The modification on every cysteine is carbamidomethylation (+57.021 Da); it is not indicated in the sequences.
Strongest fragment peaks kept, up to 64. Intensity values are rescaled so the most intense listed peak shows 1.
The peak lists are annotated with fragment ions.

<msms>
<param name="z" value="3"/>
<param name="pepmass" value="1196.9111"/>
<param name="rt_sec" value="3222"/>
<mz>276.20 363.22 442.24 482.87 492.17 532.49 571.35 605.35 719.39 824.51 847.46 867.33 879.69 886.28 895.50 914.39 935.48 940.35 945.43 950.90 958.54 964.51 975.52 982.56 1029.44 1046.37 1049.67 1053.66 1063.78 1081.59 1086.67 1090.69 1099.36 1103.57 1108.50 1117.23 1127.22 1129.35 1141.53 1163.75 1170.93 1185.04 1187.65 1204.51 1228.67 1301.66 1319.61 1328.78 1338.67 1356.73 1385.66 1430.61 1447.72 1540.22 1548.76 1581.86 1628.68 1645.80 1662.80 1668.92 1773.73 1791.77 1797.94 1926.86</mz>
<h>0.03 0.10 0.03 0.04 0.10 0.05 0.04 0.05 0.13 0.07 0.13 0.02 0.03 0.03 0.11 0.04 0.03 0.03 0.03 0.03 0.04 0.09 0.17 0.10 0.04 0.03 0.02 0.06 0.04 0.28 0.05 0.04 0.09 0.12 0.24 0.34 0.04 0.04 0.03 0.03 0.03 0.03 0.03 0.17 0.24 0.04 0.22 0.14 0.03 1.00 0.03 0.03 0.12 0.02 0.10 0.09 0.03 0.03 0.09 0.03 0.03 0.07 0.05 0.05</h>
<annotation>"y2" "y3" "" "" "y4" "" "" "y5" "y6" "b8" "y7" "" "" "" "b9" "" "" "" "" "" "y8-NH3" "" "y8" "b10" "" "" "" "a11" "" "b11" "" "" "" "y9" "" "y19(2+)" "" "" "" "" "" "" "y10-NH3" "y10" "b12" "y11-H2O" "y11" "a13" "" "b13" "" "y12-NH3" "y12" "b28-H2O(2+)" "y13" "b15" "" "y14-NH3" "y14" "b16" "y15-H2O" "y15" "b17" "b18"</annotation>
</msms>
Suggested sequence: RLLGPESAASVFQPQSEENTQDTQQQNLESTR (confidence 99%)
Modifications: none; Calculated monoisotopic mass: 3587.7088 Da; Precursor mass error: +0.7 ppm; Share of listed intensity explained: 77%; Protein match: Myotilin isoform X1 (MYOT, A0ABM5FLE2); Residues: 327-358; Species: Pogona vitticeps; Order not shown by the fragments: R1-A8, P14-Q15, T31-R32

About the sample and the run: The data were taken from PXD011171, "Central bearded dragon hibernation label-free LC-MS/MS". The sample is from Pogona vitticeps. Digestion enzyme: trypsin. The peptides were measured on Orbitrap Fusion Lumos. MS2 resolution: low (0.5 m/z tolerance).